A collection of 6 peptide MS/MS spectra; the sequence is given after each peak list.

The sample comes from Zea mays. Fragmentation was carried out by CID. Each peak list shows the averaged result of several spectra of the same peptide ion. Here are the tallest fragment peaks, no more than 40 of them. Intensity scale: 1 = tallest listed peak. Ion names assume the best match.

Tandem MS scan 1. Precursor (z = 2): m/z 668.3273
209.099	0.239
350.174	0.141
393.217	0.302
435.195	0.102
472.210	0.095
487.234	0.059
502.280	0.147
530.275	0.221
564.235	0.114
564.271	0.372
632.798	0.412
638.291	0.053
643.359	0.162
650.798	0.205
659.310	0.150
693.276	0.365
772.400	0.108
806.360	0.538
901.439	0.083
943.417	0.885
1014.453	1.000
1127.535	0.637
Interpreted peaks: 1014.45 is y8, 943.42 is y7, 1127.54 is y9, 806.36 is y6, 632.80 is y10 2+, 564.27 is y9 2+, 693.28 is y5, 393.22 is b4, 209.10 is b2, 530.28 is b5, 643.36 is b6, 659.31 is p-H2O 2+, 502.28 is a5, 564.24 is y4, 772.40 is b7, 435.20 is y3, 472.21 is y7 2+, 901.44 is b8
Proposed peptide: AHLAHLEEMER, probability 99%
PTMs: none
Monoisotopic mass: 1334.6401 Da
Explained intensity: 93%

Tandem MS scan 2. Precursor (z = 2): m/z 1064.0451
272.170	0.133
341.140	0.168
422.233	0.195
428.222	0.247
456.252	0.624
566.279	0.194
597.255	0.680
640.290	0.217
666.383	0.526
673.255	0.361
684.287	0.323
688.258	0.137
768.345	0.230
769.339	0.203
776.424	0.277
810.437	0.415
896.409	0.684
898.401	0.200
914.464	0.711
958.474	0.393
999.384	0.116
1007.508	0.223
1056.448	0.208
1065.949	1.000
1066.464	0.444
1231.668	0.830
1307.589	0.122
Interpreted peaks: 1231.67 is y13, 914.46 is y18 2+, 896.41 is b8, 597.26 is internal PDQQQ, 456.25 is y4, 666.38 is y6, 810.44 is y8, 768.35 is b7, 1007.51 is y20 2+, 640.29 is b6, 769.34 is b7 M+1, 422.23 is internal PPAGV, 341.14 is internal PDQ, 272.17 is y2
Proposed peptide: [+42.0106]-AVSPDQQQPPAGVGSPLPSPR, probability 90%
PTMs: acetylation on the N-terminus
Monoisotopic mass: 2126.0756 Da
Explained intensity: 59%

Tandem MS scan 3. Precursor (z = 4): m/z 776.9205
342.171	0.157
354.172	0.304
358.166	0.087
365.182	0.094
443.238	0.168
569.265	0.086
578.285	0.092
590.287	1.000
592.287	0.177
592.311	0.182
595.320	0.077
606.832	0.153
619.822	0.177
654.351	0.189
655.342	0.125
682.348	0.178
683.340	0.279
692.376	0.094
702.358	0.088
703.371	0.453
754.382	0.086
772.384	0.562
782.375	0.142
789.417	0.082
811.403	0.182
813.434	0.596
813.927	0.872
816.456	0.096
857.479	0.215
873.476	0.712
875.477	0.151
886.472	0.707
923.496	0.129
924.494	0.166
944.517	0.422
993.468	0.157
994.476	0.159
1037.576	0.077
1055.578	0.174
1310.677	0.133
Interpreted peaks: 590.29 is y5, 813.93 is y16 2+ M+1, 873.48 is y8, 813.43 is y16 2+, 703.37 is y6, 944.52 is y9, 354.17 is internal PQAG, 1055.58 is b11, 924.49 is b10-H2O, 816.46 is y7, 365.18 is y3, 578.29 is internal PPPQSA, 569.27 is internal PPYGPG, 1037.58 is b11-H2O
Proposed peptide: AVPPPPPQSALPQAGAPPYGPGLAGILPQMSK, probability 90%
PTMs: none
Monoisotopic mass: 3103.6529 Da
Explained intensity: 52%

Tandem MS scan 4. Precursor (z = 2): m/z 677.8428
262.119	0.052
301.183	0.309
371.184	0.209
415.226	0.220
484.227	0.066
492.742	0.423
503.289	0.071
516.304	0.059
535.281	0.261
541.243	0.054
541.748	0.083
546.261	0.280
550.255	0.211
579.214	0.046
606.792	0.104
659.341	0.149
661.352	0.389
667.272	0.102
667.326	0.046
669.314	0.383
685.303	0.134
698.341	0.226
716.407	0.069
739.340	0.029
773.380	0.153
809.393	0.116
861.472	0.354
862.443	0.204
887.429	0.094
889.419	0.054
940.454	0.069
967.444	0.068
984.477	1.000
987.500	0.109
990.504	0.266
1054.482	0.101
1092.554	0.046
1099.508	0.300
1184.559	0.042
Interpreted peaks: 984.48 is y9, 492.74 is y9 2+, 669.31 is p-NH3 2+, 301.18 is y3, 1099.51 is y10, 546.26 is y5, 415.23 is y4, 550.26 is y10 2+, 371.18 is b4, 773.38 is y7, 659.34 is y6, 809.39 is b8, 606.79 is y11 2+, 1054.48 is b10, 887.43 is y8, 541.75 is y10-NH3 2+, 940.45 is b9, 967.44 is y9-NH3, 484.23 is y9-NH3 2+, 541.24 is y10-H2O 2+
Proposed peptide: AALDPNNIMNPGK, probability 99%
PTMs: none
Monoisotopic mass: 1353.6711 Da
Explained intensity: 63%

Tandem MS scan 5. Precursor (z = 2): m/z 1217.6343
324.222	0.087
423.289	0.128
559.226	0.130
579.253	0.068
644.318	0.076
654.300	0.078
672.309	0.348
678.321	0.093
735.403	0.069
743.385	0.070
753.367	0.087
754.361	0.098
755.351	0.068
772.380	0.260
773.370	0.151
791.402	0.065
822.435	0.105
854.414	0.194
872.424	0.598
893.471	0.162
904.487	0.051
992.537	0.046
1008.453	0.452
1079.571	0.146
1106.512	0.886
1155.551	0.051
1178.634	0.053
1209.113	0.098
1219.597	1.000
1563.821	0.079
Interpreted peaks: 872.42 is b8, 672.31 is b6, 854.41 is b8-H2O, 893.47 is y8, 1079.57 is y10, 559.23 is b5, 822.44 is y7, 1209.11 is p-NH3 2+, 753.37 is b7-H2O, 654.30 is b6-H2O, 644.32 is a6, 735.40 is y6, 1178.63 is y11, 1155.55 is b10, 992.54 is y9
Proposed peptide: ATEEQLVTPWTVSVASGYNLLR, probability 90%
PTMs: none
Monoisotopic mass: 2433.2540 Da
Explained intensity: 39%

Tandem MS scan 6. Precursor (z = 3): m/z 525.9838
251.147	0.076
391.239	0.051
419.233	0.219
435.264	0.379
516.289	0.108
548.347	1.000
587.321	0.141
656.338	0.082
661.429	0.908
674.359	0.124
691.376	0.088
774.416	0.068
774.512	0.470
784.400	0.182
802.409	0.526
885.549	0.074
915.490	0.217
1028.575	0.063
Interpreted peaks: 548.35 is y4, 661.43 is y5, 802.41 is b8, 774.51 is y6, 435.26 is y3, 419.23 is b4, 915.49 is b9, 784.40 is b8-H2O, 587.32 is b6, 516.29 is b5, 656.34 is b7-H2O, 251.15 is internal HL, 885.55 is y7-NH3, 774.42 is a8, 1028.58 is b10, 391.24 is a4
Proposed peptide: APHLPASQLLLFLR, probability 99%
PTMs: none
Monoisotopic mass: 1574.9297 Da
Explained intensity: 96%